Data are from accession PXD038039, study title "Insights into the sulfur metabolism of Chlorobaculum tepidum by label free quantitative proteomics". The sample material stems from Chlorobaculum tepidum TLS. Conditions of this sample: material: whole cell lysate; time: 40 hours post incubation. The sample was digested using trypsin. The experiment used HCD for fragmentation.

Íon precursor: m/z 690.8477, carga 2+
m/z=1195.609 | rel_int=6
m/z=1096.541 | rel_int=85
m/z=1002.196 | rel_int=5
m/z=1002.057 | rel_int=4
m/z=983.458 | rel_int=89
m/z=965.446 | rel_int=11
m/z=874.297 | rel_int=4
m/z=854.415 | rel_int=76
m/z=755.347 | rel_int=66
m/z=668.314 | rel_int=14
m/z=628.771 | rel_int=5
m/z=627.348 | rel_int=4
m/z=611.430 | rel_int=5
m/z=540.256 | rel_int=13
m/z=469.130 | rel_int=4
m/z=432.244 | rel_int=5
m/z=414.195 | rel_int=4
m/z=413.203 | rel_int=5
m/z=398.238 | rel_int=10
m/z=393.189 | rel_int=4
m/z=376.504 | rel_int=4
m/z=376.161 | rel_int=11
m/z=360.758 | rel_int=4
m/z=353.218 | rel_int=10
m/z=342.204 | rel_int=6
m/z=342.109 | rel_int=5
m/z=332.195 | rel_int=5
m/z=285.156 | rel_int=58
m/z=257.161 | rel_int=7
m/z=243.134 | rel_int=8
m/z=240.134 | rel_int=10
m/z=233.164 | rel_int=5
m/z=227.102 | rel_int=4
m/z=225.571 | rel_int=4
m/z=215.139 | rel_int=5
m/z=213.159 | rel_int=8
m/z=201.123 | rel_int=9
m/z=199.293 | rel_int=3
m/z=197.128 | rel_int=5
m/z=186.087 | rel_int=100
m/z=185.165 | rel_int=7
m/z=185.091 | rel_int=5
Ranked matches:
  ANVLEVSQFW[Dioxidation]R | 90%
Theoretical neutral mass: 1379.6834 Da | Error: -1.8 ppm | Bond coverage: 8 of 10 | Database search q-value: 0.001 | Observed mass: 1379.681 Da | Order not fixed by the main ion series: A1-N2, W10-R11
Assignments:
186.087,b2
983.458,y7
1096.541,y8
854.415,y6
755.347,y5
285.156,b3
668.314,y4
540.256,y3
376.161,y2-NH3
965.446,y7-H2O
398.238,b4
243.134,int LE
213.159,int VL
185.165,int VL-CO
257.161,a3
342.204,int VLE
1195.609,y9
215.139,int LE-CO
393.189,y2